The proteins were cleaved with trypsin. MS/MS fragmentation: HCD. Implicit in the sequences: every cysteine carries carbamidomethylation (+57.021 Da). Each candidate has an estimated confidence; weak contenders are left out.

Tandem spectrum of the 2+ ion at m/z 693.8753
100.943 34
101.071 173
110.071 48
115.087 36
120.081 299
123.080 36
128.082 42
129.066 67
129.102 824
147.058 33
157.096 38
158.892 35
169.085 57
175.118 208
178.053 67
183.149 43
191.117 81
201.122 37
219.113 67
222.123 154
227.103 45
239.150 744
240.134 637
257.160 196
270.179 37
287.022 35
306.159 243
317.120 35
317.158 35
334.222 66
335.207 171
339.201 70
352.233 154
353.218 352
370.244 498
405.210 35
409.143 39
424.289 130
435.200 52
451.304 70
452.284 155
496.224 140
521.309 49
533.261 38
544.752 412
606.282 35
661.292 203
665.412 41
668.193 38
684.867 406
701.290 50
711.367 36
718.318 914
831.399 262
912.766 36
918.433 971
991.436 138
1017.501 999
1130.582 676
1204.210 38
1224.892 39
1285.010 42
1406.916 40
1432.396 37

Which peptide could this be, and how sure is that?
QKIVSIGPEEMR (prob. 99%)

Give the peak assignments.
101.07 [a1+], 175.12 [y1+], 201.12 [internal-SI], 227.10 [internal-PE], 239.15 [b2-H2O+], 240.13 [b2-NH3+], 257.16 [b2+], 306.16 [y2+], 352.23 [b3-H2O+], 353.22 [b3-NH3+], 370.24 [b3+], 435.20 [y3+], 451.30 [b4-H2O+], 452.28 [b4-NH3+], 661.29 [y5+], 684.87 [precursor-H2O++], 701.29 [y6-NH3+], 718.32 [y6+], 831.40 [y7+], 918.43 [y8+], 1017.50 [y9+], 1130.58 [y10+]

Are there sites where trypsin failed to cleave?
1 found, after K2.

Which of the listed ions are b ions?
b2 and b3.

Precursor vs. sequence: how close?
Error in ppm: +1.7 (calculated m/z 693.8741).